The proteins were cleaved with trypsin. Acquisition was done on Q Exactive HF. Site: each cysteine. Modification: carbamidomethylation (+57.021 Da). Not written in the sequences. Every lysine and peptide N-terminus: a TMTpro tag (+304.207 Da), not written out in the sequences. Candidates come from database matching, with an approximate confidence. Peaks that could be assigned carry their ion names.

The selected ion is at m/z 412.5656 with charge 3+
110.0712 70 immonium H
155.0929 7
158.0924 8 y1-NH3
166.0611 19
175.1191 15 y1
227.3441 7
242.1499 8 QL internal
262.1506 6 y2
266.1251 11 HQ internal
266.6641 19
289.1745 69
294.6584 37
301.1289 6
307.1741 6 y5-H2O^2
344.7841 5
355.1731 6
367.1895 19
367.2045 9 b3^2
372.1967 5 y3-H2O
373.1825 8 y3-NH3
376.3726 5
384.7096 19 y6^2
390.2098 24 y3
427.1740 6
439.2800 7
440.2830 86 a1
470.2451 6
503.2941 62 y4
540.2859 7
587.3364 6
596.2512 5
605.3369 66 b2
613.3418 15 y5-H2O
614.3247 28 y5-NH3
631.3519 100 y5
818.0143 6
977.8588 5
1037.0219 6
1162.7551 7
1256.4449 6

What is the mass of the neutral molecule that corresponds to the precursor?
The m/z less the proton mass (1.00728), all multiplied by 3, is 1234.675 Da.

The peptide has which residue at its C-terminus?
Arginine, symbol R.

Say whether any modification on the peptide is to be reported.
Modifications to report: none.

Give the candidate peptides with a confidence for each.
YHQLQSR
Estimated probability: 99%

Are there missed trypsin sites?
No missed sites.

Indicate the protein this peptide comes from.
SLIT-ROBO Rho GTPase activating protein 3 (Srgap3, A0A8I6GHT9), residues 359 to 365.